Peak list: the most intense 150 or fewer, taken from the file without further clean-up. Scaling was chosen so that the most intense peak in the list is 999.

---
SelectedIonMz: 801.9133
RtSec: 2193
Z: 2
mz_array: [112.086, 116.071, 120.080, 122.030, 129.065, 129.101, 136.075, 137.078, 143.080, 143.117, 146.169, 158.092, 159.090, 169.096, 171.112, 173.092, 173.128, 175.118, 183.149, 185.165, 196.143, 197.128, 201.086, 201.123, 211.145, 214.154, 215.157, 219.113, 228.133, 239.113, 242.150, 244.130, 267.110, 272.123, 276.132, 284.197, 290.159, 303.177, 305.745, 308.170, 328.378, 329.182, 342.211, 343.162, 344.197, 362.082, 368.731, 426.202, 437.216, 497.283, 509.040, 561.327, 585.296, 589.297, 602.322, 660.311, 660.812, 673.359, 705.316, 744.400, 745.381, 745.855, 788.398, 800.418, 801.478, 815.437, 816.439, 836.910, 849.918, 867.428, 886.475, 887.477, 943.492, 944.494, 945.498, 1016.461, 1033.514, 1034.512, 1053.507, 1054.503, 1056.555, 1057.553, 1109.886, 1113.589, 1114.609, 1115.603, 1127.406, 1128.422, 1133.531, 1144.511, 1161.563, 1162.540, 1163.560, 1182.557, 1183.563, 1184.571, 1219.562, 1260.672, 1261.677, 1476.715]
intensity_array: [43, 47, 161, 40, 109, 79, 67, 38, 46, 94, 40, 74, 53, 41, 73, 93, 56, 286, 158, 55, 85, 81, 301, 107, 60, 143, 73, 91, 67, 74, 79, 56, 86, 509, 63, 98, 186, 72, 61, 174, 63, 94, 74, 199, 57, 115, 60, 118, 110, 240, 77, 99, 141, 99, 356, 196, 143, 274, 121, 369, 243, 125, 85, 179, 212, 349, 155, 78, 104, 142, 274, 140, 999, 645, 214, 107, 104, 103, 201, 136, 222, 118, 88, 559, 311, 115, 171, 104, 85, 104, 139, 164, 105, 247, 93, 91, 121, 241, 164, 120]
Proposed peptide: AEAAFGLGAAAAPTSAAR
How sure: 99%
Other candidates: nothing close
Formula: C69H111N21O23
Calculated monoisotopic mass: 1601.8162 Da
Cleavages seen: 12 of 17
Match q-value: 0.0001
Precursor neutral mass: 1601.812 Da
Residues the ladder does not order: A1-E2, P13-A17
Explained peaks:
- immonium R-17, 112.086
- immonium F, 120.080
- int. GA, 129.065
- int. AA, 143.080
- int. GL-28, 143.117
- y1-17, 158.092
- int. AP, 169.096
- int. GL, 171.112
- a2, 173.092
- y1, 175.118
- b2, 201.086
- int. AF, 219.113
- int. GLG, 228.133
- int. LGA, 242.150
- a3, 244.130
- b3, 272.123
- int. AFG, 276.132
- b4, 343.162
- y6-17, 585.296
- y6, 602.322
- y7, 673.359
- y8, 744.400
- b9, 788.398
- y9, 815.437
- y9 isotope, 816.439
- y10, 886.475
- y10 isotope, 887.477
- y11, 943.492
- y11 isotope, 944.494
- y11 2nd isotope, 945.498
- y12, 1056.555
- y12 isotope, 1057.553
- y13, 1113.589
- y14, 1260.672
- y14 isotope, 1261.677

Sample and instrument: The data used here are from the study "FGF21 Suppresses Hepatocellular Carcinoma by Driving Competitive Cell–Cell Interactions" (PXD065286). organism=Canis lupus familiaris. Recorded for this sample: strain: MDCK; material: cells; genotype: FLAG-tagged ASK1 stable expression with tetracycline-inducible Scrib shRNA; extract: biotin switch, anti-FLAG immunoprecipitation of ASK1, trypsin digest. Digestion protease: trypsin. Measurements were performed with Q Exactive as the instrument.